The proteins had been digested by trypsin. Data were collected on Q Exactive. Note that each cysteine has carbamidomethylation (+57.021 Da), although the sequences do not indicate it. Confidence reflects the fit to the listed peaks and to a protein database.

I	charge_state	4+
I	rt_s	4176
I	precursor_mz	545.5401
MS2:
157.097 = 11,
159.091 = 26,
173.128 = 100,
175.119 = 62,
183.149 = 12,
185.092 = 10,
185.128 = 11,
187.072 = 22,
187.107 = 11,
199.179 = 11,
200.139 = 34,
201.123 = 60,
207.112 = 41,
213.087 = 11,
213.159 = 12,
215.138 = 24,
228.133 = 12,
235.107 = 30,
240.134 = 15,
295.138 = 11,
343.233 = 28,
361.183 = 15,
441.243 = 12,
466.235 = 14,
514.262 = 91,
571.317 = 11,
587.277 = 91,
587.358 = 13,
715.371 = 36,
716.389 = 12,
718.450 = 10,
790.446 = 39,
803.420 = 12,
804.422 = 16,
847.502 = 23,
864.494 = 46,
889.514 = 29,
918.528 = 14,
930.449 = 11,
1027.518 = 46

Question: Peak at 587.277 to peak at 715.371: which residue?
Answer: A gap of 128.094 fits lysine (K), residue mass 128.095.

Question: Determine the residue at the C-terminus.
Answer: R = arginine.

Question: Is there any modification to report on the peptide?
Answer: None to report.

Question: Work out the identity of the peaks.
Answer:
- y1 +R, 175.119
- y3 +GE, 361.183
- y5 +PE, 587.277
- y6 +K, 715.371
- y9 +PSQ, 1027.518
- y9²⁺, 514.262
- b6, 718.450
- b8 +EA, 918.528
- b5-H2O, 587.358
- PSQK internal, 441.243

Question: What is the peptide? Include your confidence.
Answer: KLVYTIEAYAPSQKPEGER - 99%

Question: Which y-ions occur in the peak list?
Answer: y1, y3, y5, y6 and y9.

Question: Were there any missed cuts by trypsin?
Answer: Yes, 1: after K1.

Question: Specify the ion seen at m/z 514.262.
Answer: The ion observed at m/z 514.262 is y9²⁺. It represents the last 9 residues (PSQKPEGER), charge 2+.